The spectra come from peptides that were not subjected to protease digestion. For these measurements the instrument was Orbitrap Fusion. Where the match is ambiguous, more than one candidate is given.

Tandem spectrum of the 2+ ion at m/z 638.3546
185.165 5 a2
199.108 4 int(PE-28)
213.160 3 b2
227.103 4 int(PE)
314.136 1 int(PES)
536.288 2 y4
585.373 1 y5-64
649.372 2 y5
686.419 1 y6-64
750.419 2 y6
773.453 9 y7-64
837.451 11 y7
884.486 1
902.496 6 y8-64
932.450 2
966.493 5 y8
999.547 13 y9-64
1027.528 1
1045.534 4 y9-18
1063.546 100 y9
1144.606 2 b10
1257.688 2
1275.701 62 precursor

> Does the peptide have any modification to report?
Yes, the peptide bears oxidation on M8.

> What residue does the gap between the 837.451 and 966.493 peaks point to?
The gap comes to 129.042. The residue that fits is glutamate (E), residue mass 129.043.

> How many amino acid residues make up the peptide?
Its length is 11 residues.

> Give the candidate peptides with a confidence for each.
VIPESTIM(ox)RTL, 0.99